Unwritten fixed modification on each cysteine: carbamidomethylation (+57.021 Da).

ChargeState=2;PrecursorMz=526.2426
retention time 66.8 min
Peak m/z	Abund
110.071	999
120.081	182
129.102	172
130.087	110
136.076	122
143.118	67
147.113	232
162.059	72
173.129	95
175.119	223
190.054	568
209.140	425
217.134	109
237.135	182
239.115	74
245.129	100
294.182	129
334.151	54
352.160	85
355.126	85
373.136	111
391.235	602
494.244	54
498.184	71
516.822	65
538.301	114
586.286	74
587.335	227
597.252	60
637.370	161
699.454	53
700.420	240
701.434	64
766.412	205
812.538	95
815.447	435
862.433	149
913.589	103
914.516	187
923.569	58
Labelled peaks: 147.11 is y1, 294.18 is y2, 391.24 is y3, 862.43 is y7, 190.05 is b1, 129.10 is y1-H2O, 130.09 is y1-NH3, 498.18 is b4-CH4SO, 597.25 is b5-CH4SO, 162.06 is a1, 494.24 is precursor-CH4SO²⁺, 355.13 is int(EDQ-H2O), 373.14 is int(EDQ), 120.08 is imm(F)
Peptide: (ac)-M(ox)EDQVPFK
Chance of being right: 0.99
Theoretical neutral mass: 1050.4692 Da | Precursor error: +1.4 ppm | Matched intensity: 36% | Bonds covered: 4 of 7 | Order not shown by the fragments: E2-V5

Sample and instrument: Sample: Bombyx mori. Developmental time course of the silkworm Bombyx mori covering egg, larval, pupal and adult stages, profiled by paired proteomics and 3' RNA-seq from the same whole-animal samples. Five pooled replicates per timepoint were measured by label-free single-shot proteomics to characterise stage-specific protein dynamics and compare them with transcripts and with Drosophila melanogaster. Sample details: material: whole animal; time: pupa, day 3 post-pupation; stage: pupa. The proteins had been digested by trypsin. The mass spectrometer used was Orbitrap Exploris 480, with HCD as the fragmentation method.